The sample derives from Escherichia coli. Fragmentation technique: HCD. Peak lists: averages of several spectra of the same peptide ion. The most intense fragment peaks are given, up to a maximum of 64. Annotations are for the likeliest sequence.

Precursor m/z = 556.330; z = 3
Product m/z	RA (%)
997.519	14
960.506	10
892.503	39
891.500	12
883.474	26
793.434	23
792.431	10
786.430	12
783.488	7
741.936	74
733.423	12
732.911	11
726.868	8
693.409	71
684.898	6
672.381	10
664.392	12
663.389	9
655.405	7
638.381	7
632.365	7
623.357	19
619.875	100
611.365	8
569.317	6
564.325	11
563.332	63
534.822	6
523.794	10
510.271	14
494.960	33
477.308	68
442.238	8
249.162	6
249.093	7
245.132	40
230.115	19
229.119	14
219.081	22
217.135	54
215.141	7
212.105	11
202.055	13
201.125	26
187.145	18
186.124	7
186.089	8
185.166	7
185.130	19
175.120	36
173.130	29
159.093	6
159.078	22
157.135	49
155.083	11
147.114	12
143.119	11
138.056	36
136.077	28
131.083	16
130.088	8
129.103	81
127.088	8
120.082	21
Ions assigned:
y1	175.12
y5	655.41
y8²⁺	477.31
y9²⁺	534.82
y10²⁺	563.33
y11²⁺	619.88
y12²⁺	693.41
y13²⁺	741.94
y13³⁺	494.96
b2	185.13
y5-NH3	638.38
y11-NH3²⁺	611.37
y12-NH3²⁺	684.90
y13-NH3²⁺	733.42
a2	157.14
PF-CO internal	217.14
PF internal	245.13
imm F	120.08
Proposed peptide: ALPFIGDGLKPVQRR (99%)
Modified residues: none; Chemical formula: C76H127N23O19; Order not shown by the fragments: A1-L2, G8-K10, P11-R14